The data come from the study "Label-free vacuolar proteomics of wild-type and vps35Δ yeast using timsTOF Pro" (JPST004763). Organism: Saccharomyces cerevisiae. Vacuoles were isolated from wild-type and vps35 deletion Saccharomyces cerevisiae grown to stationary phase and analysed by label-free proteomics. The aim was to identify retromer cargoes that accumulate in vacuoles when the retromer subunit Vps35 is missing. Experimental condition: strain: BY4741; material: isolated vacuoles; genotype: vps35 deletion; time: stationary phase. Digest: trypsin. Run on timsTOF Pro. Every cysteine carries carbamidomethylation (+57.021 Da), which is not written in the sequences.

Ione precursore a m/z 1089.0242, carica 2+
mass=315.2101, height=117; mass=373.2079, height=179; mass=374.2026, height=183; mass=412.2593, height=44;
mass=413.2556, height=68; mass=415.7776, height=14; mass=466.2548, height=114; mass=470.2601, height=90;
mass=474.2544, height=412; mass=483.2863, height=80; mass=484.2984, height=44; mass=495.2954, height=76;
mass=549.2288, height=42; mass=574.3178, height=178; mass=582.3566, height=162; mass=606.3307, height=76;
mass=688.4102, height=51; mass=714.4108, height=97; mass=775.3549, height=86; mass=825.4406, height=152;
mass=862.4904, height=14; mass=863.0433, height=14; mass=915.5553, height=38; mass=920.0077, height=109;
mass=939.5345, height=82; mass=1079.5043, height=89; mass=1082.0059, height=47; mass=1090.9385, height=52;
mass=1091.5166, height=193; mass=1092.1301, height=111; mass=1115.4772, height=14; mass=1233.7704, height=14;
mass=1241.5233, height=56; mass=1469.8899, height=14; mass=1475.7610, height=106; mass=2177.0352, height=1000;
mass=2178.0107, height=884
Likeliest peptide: AVIQAVDQICDDFEVTPEK 0.90
Mods: only the fixed ones | Intensity explained: 42% | Cleavages seen: 7 of 18 | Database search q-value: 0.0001 | Protein: Glucokinase-1 (GLK1, P17709) | Stretches of unproven order: A1-Q4, D7-Q8, I9-C10, D11-V15, P17-K19
Assigned peaks: 373.21 is y3+, 412.26 is b4+, 474.25 is y4+, 483.29 is b5+, 582.36 is b6+, 825.44 is b8+, 1079.50 is y9+, 2177.04 is prec+